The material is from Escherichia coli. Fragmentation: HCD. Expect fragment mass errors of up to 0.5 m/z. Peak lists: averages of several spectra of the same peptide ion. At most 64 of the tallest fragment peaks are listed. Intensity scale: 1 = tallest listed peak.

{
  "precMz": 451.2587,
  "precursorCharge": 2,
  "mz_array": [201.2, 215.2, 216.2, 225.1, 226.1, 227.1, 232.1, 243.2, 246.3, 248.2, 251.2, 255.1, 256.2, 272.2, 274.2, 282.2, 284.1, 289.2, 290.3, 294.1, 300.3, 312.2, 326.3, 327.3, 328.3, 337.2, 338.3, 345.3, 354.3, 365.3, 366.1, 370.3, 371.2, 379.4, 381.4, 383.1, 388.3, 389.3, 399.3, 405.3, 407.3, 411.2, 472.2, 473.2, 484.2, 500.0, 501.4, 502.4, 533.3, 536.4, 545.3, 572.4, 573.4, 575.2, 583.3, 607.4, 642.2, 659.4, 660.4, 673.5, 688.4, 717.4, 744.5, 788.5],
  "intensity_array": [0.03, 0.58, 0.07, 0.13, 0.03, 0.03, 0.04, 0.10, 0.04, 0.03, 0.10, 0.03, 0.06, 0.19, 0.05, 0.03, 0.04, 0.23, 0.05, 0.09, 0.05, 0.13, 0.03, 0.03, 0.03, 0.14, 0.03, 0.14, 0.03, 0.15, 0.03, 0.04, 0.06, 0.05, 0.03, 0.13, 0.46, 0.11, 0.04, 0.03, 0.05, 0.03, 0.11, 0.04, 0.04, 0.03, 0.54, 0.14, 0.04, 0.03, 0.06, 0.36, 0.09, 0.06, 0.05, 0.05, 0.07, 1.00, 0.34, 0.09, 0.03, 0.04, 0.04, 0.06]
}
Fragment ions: 289.2 y(2), 388.3 y(3), 501.4 y(4), 251.2 y(4)²⁺, 572.4 y(5), 659.4 y(6), 243.2 b(2), 272.2 y(2)-NH3, 371.2 y(3)-NH3, 225.1 b(2)-H2O, 312.2 b(3)-H2O, 215.2 a(2), 389.3 y(3) 13C, 502.4 y(4) 13C, 573.4 y(5) 13C, 660.4 y(6) 13C
Rank 1: ELSALVNR
How sure: secure
Close rivals: none close
Mods: none
Backbone bonds with an ion: 5 of 7
From protein: ATP-dependent 6-phosphofructokinase isozyme 2 (pfkB, P06999)